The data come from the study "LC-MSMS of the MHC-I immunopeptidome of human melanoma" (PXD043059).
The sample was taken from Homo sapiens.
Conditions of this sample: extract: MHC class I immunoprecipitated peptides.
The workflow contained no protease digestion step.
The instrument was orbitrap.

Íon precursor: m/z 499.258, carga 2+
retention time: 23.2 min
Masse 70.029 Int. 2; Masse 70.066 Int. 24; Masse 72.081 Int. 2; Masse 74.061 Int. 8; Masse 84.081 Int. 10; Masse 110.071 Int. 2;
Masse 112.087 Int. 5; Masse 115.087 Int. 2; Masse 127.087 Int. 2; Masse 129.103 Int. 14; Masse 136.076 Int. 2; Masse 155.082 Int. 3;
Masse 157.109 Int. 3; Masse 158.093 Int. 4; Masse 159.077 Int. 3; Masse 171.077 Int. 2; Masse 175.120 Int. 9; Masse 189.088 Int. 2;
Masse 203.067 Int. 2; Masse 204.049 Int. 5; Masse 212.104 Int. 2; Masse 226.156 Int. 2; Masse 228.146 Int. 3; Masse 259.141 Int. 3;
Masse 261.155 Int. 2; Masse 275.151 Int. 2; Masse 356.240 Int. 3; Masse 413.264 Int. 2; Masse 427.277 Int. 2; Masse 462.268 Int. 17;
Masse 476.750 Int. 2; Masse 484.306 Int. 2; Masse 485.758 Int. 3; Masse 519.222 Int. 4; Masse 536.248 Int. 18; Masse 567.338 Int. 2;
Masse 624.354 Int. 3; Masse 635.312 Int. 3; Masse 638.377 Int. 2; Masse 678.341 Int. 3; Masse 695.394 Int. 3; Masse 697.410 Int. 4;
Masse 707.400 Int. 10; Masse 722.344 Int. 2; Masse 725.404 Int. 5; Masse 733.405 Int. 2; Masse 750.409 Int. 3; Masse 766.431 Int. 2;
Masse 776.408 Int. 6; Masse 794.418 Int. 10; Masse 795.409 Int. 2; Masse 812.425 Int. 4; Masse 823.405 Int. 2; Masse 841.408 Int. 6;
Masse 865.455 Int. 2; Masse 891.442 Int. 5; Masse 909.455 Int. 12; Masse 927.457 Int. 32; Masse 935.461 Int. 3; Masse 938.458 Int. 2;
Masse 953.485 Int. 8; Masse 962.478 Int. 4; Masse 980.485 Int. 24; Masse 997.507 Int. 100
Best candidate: RYTDVSTR, very strong
Mods: none
Matched intensity: 43%
Backbone bonds with an ion: 6 of 7
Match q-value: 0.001
Source protein: Thioredoxin-related transmembrane protein 2 (TMX2, Q9Y320)
Residues: 198-205
Order not fixed by the main ion series: T3-D4
Fragment assignments:
72.08 → imm(V)
74.06 → imm(T)
112.09 → imm(R-NH3)
136.08 → imm(Y)
157.11 → y1-H2O
158.09 → y1-NH3
175.12 → y1
259.14 → y2-NH3
462.27 → y4
519.22 → b4-NH3
536.25 → b4
635.31 → b5
678.34 → y6
722.34 → b6
823.41 → b7
841.41 → y7
997.51 → precursor